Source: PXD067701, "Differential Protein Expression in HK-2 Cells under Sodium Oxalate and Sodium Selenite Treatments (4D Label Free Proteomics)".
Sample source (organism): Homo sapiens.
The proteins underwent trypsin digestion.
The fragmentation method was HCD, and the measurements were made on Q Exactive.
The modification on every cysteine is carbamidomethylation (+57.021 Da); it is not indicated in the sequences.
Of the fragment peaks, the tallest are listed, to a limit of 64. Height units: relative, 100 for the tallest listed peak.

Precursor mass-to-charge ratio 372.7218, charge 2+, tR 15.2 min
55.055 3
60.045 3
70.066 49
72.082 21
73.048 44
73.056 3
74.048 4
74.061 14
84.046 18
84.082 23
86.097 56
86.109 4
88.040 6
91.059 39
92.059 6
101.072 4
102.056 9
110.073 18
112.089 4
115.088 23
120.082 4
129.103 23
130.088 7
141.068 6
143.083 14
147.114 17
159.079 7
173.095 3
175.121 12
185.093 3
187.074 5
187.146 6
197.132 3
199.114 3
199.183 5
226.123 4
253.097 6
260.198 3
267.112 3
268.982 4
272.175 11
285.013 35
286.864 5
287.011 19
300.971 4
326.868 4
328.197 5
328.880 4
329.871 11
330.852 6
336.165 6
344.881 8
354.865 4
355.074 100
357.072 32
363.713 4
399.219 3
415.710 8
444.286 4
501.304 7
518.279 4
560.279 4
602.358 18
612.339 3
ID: AATGPSIK
Probability correct: 80%
Could also be: another sequence or form, 20%
Measured neutral mass: 743.429 Da
Fragment ions:
55.055 3 ?
60.045 3 S immonium
70.066 49 P immonium
72.082 21 ?
73.048 44 ?
73.056 3 ?
74.048 4 ?
74.061 14 T immonium
84.046 18 ?
84.082 23 K-NH3 immonium
86.097 56 L/I immonium
86.109 4 ?
88.040 6 ?
91.059 39 ?
92.059 6 ?
101.072 4 ?
102.056 9 ?
110.073 18 ?
112.089 4 ?
115.088 23 a2
120.082 4 ?
129.103 23 y1-H2O
130.088 7 y1-NH3
141.068 6 ?
143.083 14 b2
147.114 17 y1
159.079 7 ?
173.095 3 ?
175.121 12 ?
185.093 3 ?
187.074 5 ?
187.146 6 ?
197.132 3 ?
199.114 3 ?
199.183 5 ?
226.123 4 b3-H2O
253.097 6 ?
260.198 3 y2
267.112 3 ?
268.982 4 ?
272.175 11 ?
285.013 35 ?
286.864 5 ?
287.011 19 ?
300.971 4 ?
326.868 4 ?
328.197 5 y7-H2O²⁺
328.880 4 ?
329.871 11 ?
330.852 6 ?
336.165 6 ?
344.881 8 ?
354.865 4 ?
355.074 100 ?
357.072 32 ?
363.713 4 parent-H2O²⁺
399.219 3 ?
415.710 8 ?
444.286 4 y4
501.304 7 y5
518.279 4 ?
560.279 4 ?
602.358 18 y6
612.339 3 ?